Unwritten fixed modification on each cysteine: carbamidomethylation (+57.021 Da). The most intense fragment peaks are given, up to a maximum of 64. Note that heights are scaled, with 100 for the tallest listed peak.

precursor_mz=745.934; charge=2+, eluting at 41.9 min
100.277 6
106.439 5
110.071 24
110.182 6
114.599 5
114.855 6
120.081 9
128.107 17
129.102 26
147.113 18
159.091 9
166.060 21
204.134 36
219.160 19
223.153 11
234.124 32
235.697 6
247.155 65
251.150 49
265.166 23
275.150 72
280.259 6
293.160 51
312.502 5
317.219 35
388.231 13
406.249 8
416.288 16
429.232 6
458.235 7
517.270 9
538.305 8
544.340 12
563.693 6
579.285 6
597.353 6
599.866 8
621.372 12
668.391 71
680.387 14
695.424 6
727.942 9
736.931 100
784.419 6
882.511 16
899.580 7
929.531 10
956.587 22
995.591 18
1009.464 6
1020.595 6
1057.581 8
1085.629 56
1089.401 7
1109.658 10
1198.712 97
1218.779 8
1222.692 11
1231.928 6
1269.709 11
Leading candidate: [Acetyl]-LHLEGNKLQVLGK, 99%
Modified residues: acetylation on the N-terminus
Molecular formula: C67H115N19O19
Bond coverage: 10 of 12
Taxon: Homo sapiens
Observed mass: 1489.853 Da
Residues the ladder does not order: N6-L8
Marked peaks:
147.113,y1+
204.134,y2+
317.219,y3+
416.288,y4+
544.340,y5+
899.580,y8+
956.587,y9+
1085.629,y10+
1198.712,y11+
599.866,y11++
668.391,y12++
293.160,b2+
406.249,b3+
538.305,b9++
129.102,y1-H2O+
275.150,b2-H2O+
388.231,b3-H2O+
517.270,b4-H2O+
929.531,b8-H2O+
1057.581,b9-H2O+
128.107,a1+
265.166,a2+
736.931,precursor-H2O++
223.153,int(HL-CO)
251.150,int(HL)
110.071,imm(H)

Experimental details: The sample was sourced from Homo sapiens. The digesting enzyme was trypsin. The peptide ions were fragmented by HCD.